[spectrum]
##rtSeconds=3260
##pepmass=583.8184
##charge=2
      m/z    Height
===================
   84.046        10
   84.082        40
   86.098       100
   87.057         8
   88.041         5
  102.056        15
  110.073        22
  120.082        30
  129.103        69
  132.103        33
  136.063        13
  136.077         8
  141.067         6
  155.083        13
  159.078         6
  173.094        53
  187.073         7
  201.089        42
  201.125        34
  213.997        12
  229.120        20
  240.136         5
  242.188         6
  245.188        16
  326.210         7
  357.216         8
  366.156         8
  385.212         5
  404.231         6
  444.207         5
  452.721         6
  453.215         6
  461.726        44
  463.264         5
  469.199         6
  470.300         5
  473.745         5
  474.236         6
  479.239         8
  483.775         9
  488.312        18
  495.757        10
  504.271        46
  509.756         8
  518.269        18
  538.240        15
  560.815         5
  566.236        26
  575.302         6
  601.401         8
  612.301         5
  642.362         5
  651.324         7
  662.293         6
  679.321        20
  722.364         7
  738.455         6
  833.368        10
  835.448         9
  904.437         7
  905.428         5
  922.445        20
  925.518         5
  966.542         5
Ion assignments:
y1 132.103
y2 245.188
y4 488.312
y5 601.401
y6 738.455
y8 966.542
y8 2+ 483.775
b2 201.089
b5 566.236
b6 679.321
b8 922.445
b8 2+ 461.726
b9 2+ 518.269
y4-H2O 470.300
b6-NH3 662.293
b8-H2O 904.437
b8-H2O 2+ 452.721
b8-NH3 2+ 453.215
b9-NH3 2+ 509.756
a2 173.094
a5 538.240
a6 651.324
p-NH3 2+ 575.302
internal-DL-CO 201.125
internal-DL 229.120
internal-IK 242.188
internal-IKD 357.216
internal-NNH 366.156
internal-NNHI 479.239
imm E-H2O 84.046
imm K-NH3 84.082
imm L/I 86.098
imm N 87.057
imm D 88.041
imm E 102.056
imm H 110.073
b8-H2O 13C 905.428
Plausible peptides:
  AENNHIKDLL - very strong, 99%
Formula: C50H83N15O17; Calculated mass: 1165.6091 Da; Share of listed intensity explained: 68%; Source protein: Phosphorylase b kinase regulatory subunit alpha, liver isoform (PHKA2, P46019); Protein positions: 446-455; Species: Homo sapiens; Precursor neutral mass: 1165.622 Da; Residues the ladder does not order: A1-E2, K7-D8

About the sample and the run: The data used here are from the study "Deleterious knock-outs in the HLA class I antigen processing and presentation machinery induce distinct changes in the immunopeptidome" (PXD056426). The origin of the sample is Homo sapiens. A protease was not used on the sample before the peptides were measured. These are HCD spectra acquired on Q Exactive HF.